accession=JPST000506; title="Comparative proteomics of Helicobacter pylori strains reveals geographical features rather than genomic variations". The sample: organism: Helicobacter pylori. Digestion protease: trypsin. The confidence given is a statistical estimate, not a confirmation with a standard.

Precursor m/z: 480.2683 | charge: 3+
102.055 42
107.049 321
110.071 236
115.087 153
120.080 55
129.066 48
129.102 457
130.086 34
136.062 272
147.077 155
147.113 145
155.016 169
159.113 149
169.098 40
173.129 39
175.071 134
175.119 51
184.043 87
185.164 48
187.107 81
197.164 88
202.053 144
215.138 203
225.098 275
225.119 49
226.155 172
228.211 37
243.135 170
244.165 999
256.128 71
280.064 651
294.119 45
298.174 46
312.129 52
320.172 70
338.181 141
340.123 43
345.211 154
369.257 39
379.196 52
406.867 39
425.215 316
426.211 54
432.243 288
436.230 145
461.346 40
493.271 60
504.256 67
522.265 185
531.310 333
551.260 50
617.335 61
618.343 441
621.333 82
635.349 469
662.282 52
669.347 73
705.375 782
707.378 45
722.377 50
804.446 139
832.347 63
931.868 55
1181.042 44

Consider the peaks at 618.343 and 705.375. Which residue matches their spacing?
The two peaks differ by 87.032; this matches serine (S), residue mass 87.032.

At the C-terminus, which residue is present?
Lysine, written K.

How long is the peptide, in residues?
It has 14 residues.

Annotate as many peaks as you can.
110.071 (immonium H), 129.102 (y1-H2O), 130.086 (y1-NH3), 147.077 (SS-CO internal), 147.113 (y1), 159.113 (VS-CO internal), 169.098 (VS-H2O internal), 173.129 (a2), 175.071 (SS internal), 187.107 (VS internal), 225.098 (SH internal), 226.155 (y2-H2O), 244.165 (y2), 294.119 (SHS-H2O internal), 298.174 (SPL internal), 312.129 (SHS internal), 320.172 (b3-H2O), 338.181 (b3), 345.211 (y3), 425.215 (b4), 432.243 (y4), 504.256 (b5-H2O), 522.265 (b5), 531.310 (y5), 617.335 (b6-H2O), 618.343 (y6), 635.349 (b6), 705.375 (y7), 804.446 (y8)

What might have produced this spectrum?
1. ISHSPLVSSVSTPK [99%]

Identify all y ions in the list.
y1, y2, y3, y4, y5, y6, y7 and y8.

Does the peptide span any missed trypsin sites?
No missed sites.

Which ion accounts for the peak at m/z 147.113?
It is y1 at m/z 147.113: the last residue (K), charge 1+.

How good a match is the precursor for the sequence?
+0.2 ppm, based on a calculated m/z of 480.2682.